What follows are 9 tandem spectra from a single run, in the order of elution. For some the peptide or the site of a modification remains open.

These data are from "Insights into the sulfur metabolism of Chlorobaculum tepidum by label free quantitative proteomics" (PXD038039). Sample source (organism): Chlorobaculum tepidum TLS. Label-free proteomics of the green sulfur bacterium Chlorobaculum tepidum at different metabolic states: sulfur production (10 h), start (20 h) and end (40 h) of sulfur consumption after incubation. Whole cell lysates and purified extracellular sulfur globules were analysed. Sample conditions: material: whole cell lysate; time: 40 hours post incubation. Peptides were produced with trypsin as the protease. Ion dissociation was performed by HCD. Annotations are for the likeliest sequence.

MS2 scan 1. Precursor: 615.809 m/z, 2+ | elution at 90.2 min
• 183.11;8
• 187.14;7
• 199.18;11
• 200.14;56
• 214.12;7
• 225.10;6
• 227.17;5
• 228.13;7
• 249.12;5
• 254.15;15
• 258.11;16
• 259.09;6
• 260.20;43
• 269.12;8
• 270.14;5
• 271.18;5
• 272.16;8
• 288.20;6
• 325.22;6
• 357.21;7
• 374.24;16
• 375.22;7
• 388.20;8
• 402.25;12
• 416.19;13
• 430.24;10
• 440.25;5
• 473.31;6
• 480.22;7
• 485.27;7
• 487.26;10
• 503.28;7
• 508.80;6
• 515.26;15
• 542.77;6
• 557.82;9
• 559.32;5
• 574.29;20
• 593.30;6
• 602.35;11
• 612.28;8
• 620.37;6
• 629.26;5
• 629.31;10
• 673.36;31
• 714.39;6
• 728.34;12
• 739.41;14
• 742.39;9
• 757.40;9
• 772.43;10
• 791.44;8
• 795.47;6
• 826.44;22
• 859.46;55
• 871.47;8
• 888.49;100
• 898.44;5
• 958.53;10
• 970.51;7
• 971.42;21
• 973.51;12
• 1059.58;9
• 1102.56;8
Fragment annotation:
- 260.20: y(2)
- 375.22: y(3)
- 503.28: y(4)
- 602.35: y(5)
- 739.41: y(6)
- 826.44: y(7)
- 973.51: y(8)
- 487.26: y(8) 2+
- 1102.56: y(9)
- 258.11: b(3)
- 728.34: b(7)
- 971.42: b(9)
- 357.21: y(3)-H2O
- 485.27: y(4)-H2O
- 542.77: y(9)-H2O 2+
- 480.22: int. HVQD
Candidate sequences: {"GAEFSHVQDLK": "99%"}

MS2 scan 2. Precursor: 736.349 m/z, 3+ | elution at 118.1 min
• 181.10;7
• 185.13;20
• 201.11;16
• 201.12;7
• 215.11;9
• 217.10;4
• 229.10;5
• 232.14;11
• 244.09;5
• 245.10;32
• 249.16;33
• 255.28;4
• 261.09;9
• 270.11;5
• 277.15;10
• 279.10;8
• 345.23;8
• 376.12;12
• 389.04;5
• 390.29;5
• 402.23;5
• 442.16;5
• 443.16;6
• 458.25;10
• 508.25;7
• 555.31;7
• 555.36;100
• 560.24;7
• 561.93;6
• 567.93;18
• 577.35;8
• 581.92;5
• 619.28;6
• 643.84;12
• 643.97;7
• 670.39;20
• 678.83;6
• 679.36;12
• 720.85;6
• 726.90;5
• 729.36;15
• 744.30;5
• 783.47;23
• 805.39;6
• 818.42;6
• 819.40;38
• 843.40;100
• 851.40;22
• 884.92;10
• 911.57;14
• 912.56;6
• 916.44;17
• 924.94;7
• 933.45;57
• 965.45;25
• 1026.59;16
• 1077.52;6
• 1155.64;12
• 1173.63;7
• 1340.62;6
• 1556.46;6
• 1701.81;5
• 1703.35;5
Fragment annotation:
- 232.14: y(2)
- 577.35: y(5)
- 678.83: y(11) 2+
- 729.36: y(12) 2+
- 843.40: y(14) 2+
- 965.45: y(16) 2+
- 643.97: y(16) 3+
- 277.15: b(2)
- 215.11: y(2)-NH3
- 933.45: y(16)-CH4SO 2+
- 249.16: a(2)
Candidate sequences: {"LYPM[+15.9949]PMTSYERDEVFVGR at M+1": "65%", "LYPMPM[+15.9949]TSYERDEVFVGR at M+1": "25%"}

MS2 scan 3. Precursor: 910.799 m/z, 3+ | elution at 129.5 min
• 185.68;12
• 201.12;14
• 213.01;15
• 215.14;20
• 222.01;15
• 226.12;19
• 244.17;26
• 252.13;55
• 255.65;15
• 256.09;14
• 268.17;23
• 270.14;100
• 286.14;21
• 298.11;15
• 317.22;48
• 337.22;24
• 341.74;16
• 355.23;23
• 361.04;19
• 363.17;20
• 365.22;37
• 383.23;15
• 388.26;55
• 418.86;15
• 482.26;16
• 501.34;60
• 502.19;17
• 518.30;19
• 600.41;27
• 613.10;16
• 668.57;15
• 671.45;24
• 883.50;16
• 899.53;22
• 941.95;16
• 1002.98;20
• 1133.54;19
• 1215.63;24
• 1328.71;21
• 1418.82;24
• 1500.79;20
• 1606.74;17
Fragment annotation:
- 317.22: y(3)
- 388.26: y(4)
- 501.34: y(5)
- 600.41: y(6)
- 671.45: y(7)
- 899.53: y(9)
- 1215.63: y(12)
- 1328.71: y(13)
- 1500.79: y(15)
- 270.14: b(3)
- 383.23: b(4)
- 252.13: b(3)-H2O
- 365.22: b(4)-H2O
- 355.23: a(4)
- 215.14: int. TL
- 363.17: int. YAQ
Candidate sequences: {"PATLYAQYAHNTALNSDNNAVLAGLK": "90%"}

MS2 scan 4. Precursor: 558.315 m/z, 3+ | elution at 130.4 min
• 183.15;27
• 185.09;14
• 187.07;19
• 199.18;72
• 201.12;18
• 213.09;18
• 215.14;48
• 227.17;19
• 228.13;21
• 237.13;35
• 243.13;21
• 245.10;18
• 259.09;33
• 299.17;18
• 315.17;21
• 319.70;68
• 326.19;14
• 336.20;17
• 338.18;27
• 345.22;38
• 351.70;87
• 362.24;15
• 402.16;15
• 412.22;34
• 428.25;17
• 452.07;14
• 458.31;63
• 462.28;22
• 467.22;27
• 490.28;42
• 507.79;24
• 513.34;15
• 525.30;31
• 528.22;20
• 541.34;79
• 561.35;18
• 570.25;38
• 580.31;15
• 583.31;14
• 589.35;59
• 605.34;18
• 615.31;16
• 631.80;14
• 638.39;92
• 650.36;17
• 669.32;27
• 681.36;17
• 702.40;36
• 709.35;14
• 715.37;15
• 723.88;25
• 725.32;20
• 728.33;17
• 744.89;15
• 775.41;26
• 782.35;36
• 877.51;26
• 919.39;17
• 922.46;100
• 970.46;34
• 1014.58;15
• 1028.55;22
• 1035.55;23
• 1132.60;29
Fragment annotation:
- 570.25: y(5)
- 669.32: y(6)
- 922.46: y(9)
- 1035.55: y(10)
- 1132.60: y(11)
- 723.88: y(14) 2+
- 227.17: b(2)
- 541.34: b(5)
- 638.39: b(6)
- 319.70: b(6) 2+
- 259.09: y(2)-H2O
- 715.37: y(14)-NH3 2+
- 199.18: a(2)
- 513.34: a(5)
- 315.17: int. KGE
- 336.20: int. VHV
- 412.22: int. KGEP
- 428.25: int. LKGE
Candidate sequences: {"LLKGEPIGT[-18.0106]LVHVGEE": "35%"}

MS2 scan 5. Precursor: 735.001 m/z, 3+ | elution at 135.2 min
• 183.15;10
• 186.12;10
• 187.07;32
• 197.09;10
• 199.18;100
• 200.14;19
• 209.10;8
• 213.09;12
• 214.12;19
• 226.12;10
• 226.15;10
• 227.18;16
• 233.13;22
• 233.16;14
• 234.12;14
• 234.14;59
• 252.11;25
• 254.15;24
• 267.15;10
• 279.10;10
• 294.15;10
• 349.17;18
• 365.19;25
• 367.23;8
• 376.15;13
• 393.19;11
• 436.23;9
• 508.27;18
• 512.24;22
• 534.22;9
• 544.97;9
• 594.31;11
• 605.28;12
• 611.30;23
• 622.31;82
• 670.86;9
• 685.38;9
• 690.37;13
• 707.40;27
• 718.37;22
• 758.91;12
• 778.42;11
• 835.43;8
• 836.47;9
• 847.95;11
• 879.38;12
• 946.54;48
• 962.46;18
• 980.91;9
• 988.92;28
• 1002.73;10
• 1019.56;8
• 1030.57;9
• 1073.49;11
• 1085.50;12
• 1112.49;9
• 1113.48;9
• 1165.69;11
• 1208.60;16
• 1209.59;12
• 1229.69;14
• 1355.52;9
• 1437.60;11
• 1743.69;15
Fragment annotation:
- 234.14: y(2)
- 349.17: y(3)
- 512.24: y(4)
- 611.30: y(5)
- 962.46: y(8)
- 988.92: y(17) 2+
- 227.18: b(2)
- 879.38: b(8)
- 1113.48: b(10)
- 1073.49: y(9)-NH3
- 199.18: a(2)
Candidate sequences: {"IIGENTDNYAQGFFVYDSK and a sodium ion in place of a proton (+21.982 Da), position not fixed by the fragments": "40%"}

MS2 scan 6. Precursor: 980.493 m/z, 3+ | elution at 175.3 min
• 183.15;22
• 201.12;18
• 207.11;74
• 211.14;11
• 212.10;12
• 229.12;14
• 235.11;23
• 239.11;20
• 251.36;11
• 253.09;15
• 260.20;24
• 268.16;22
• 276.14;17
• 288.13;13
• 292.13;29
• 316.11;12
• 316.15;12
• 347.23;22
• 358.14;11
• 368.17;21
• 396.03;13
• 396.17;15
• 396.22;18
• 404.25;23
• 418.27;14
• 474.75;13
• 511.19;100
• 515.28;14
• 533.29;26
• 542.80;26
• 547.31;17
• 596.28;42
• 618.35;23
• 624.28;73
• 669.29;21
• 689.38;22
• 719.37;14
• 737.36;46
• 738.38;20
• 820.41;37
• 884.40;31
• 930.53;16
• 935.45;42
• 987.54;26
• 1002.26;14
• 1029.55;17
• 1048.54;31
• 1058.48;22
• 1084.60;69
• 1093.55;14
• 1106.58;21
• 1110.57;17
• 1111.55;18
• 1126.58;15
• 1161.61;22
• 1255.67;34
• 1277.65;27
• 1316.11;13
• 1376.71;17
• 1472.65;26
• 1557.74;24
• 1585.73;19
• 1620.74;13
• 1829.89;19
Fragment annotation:
- 260.20: y(2)
- 347.23: y(3)
- 418.27: y(4)
- 547.31: y(5)
- 618.35: y(6)
- 689.38: y(7)
- 930.53: y(9)
- 987.54: y(10)
- 1084.60: y(11)
- 542.80: y(11) 2+
- 1255.67: y(13)
- 235.11: b(2)
- 292.13: b(3)
- 1058.48: b(10)
- 1472.65: b(14)
- 1585.73: b(15)
- 201.12: y(4)-NH3 2+
- 207.11: a(2)
- 1557.74: a(15)
- 268.16: int. PGL
- 316.11: int. EEG
- 396.22: int. PGLQ
Candidate sequences: {"SFGSTQIDSIVEEGLVGNPGLQAAEASLK, carrying a sodium ion in place of a proton (+21.982 Da) at an undetermined site": "90%"}

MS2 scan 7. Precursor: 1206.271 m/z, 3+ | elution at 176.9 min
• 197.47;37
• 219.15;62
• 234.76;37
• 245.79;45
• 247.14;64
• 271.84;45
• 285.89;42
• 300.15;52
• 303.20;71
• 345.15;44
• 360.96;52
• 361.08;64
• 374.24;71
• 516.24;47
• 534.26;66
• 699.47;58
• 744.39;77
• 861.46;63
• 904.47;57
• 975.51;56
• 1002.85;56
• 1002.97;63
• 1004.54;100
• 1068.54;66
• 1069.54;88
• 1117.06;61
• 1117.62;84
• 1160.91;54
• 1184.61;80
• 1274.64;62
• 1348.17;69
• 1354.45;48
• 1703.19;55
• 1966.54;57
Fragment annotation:
- 303.20: y(3)
- 374.24: y(4)
- 1068.54: y(10)
- 247.14: b(2)
- 534.26: b(5)
- 904.47: b(8)
- 975.51: b(9)
- 744.39: y(8)-CH4SO
- 1004.54: y(10)-CH4SO
- 1117.62: y(11)-CH4SO
- 516.24: b(5)-H2O
- 219.15: a(2)
- 1069.54: y(10) iso1
Candidate sequences: {"VFDTALKEAEQLKDEYISSEHLFIAM[+15.9949]SEAGVK at M+2": "55%"}

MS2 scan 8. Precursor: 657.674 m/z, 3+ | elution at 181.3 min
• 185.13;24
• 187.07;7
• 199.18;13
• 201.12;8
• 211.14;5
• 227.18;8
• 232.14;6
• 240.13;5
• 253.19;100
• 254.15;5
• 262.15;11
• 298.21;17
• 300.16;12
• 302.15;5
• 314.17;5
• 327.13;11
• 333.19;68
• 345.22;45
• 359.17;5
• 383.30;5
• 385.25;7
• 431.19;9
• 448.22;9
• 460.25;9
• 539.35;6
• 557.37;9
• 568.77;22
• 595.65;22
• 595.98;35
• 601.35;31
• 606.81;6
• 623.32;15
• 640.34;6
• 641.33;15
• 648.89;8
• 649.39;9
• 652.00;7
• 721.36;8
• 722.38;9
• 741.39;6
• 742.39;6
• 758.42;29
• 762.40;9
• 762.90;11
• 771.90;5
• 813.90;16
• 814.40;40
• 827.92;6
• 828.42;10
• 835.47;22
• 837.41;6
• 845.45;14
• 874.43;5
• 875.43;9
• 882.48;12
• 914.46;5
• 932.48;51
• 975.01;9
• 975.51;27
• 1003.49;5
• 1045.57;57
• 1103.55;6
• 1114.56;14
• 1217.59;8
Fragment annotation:
- 232.14: y(2)
- 345.22: y(3)
- 460.25: y(4)
- 623.32: y(5)
- 722.38: y(6)
- 835.47: y(7)
- 595.65: y(15) 3+
- 187.07: b(2)
- 300.16: b(3)
- 568.77: b(10) 2+
- 813.90: b(14) 2+
- 932.48: y(8)-H2O
- 762.40: y(13)-NH3 2+
- 827.92: y(14)-NH3 2+
- 1003.49: b(9)-H2O
- 302.15: int. LMG
- 595.98: y(15) 3+ iso1
- 762.90: y(13)-NH3 2+ iso1
- 828.42: y(14)-NH3 2+ iso1
Candidate sequences: {"ADLMGIIREDLVYDLGR and a sodium ion in place of a proton (+21.982 Da), position not fixed by the fragments": "90%"}

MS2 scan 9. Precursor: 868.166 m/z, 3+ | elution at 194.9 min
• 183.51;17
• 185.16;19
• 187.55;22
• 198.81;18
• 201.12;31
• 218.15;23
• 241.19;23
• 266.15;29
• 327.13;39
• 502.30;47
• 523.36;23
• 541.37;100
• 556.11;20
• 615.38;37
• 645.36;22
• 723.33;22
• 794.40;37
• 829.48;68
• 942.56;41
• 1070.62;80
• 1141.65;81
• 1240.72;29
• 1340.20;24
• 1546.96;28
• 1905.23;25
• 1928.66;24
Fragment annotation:
- 218.15: y(2)
- 502.30: y(5)
- 615.38: y(6)
- 829.48: y(8)
- 942.56: y(9)
- 1070.62: y(11)
- 1141.65: y(12)
- 1240.72: y(13)
- 541.37: b(5)
- 201.12: y(2)-NH3
- 523.36: b(5)-H2O
- 327.13: int. PGDG
Candidate sequences: {"KIVSIPGDGIGPEVVAGALDVLNAVAK": "90%"}